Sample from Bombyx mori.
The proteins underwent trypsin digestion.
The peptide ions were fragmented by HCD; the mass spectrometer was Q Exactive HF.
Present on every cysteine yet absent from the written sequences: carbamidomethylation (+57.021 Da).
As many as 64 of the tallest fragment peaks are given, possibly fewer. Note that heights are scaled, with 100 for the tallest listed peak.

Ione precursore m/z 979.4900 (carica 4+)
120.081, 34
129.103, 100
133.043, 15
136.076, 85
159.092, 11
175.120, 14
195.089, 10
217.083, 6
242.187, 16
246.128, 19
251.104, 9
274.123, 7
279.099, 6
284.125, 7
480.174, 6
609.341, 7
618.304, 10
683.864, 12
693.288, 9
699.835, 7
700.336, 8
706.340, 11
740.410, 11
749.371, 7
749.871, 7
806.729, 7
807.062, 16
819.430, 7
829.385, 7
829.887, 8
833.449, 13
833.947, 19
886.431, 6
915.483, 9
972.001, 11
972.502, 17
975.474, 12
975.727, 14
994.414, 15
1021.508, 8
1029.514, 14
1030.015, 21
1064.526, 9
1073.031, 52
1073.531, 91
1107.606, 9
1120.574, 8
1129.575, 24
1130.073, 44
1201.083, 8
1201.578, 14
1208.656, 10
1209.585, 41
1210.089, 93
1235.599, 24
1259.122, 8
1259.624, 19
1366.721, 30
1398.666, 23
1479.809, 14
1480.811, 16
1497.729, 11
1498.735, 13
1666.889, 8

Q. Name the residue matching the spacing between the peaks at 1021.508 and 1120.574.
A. Between the peaks lies a gap of 99.066, matching valine (V), for which the residue mass is 99.068.

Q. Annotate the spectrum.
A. 1210.089 y20 2+ M+1, 1073.531 y18 2+ M+1, 136.076 immonium Y, 1073.031 y18 2+, 1130.073 y19 2+ M+1, 1209.585 y20 2+, 120.081 immonium F, 1366.721 y12, 1235.599 b11, 1129.575 y19 2+, 1398.666 b12, 1030.015 y17 2+ M+1, 833.947 y14 2+ M+1, 246.128 CI-CO internal, 1259.624 y21 2+ M+1, 972.502 y16 2+ M+1, 1480.811 y13 M+1, 807.062 y20 3+ M+1, 242.187 b2, 133.043 immonium C(cam), 1201.578 y20-NH3 2+ M+1, 1029.514 y17 2+, 175.120 y1, 1479.809 y13, 833.449 y14 2+, 1498.735 b13 M+1, 683.864 y12 2+, 1497.729 b13, 159.092 immonium W, 972.001 y16 2+, 740.410 y13 2+, 618.304 b11 2+, 1208.656 y10, 693.288 PEGFFD internal, 1107.606 y9, 1064.526 y18-NH3 2+, 251.104 DY-CO internal, 1120.574 b10, 829.887 b14 2+ M+1, 1021.508 b9, 1201.083 y20-NH3 2+, 1259.122 y21 2+, 700.336 b12 2+ M+1, 274.123 CI internal, 749.871 b13 2+ M+1, 806.729 y20 3+, 699.835 b12 2+, 749.371 b13 2+, 609.341 y5, 829.385 b14 2+, 284.125 PEG internal, 480.174 SDNY internal, 279.099 DY internal

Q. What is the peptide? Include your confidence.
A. LKPEGFFDSVDYVCISDNYWLGTTKPCITYGLR - 99%

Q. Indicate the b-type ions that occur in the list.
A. b2, b9, b10, b11, b12, b13 and b14.

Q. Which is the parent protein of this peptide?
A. Peptidase M20 dimerisation domain-containing protein (A0A8R2APB7), residues 230 to 262.

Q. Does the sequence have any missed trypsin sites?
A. Count: 0.

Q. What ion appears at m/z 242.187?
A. At m/z 242.187: b2, corresponding to the first 2 residues (LK), charge 1+.